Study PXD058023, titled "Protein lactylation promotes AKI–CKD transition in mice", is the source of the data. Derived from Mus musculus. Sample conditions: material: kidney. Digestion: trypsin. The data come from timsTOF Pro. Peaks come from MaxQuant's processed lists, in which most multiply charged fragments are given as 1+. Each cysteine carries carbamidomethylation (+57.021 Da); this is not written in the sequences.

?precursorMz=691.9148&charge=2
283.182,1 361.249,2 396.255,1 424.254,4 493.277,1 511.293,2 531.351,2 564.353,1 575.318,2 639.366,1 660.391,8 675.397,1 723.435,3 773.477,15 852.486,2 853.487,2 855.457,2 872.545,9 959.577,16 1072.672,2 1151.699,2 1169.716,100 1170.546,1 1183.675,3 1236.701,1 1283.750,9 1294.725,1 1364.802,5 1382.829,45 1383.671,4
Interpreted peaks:
361.249  y2
531.351  y4
660.391  y5
773.477  y6
872.545  y7
959.577  y8
1072.672  y9
1169.716  y10
1283.750  y11
424.254  b4
511.293  b5
723.435  b7
852.486  b8
1236.701  b11
1151.699  y10-H2O
493.277  b5-H2O
283.182  a3
1382.829  precursor
Top hit: VNPLSVLEAVK[hydroxyisobutyryl]K (strong)
Mods: hydroxyisobutyrylation on K11
Formula: C63H111N15O19
Calculated monoisotopic mass: 1381.8181 Da
Share of listed intensity explained: 90%
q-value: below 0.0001
Protein: Peroxiredoxin-like 2A (Prxl2a, Q9CYH2)
Position in protein: 196-207
Taxon: Mus musculus